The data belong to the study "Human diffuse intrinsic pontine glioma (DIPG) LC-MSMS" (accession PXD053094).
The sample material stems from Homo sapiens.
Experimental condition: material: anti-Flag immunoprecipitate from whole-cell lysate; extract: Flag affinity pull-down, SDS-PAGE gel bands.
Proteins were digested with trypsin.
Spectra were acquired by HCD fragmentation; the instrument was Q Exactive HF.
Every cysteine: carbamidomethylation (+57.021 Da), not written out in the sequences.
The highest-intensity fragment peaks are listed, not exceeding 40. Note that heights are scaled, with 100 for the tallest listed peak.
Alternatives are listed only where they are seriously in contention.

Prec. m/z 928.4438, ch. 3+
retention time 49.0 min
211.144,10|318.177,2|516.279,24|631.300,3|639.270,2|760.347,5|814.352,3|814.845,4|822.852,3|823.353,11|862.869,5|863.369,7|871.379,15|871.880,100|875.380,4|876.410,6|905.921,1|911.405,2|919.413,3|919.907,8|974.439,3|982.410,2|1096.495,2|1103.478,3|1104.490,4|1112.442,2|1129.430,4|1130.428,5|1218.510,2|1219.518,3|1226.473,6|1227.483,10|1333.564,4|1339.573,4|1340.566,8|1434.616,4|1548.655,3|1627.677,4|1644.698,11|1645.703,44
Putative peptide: unknown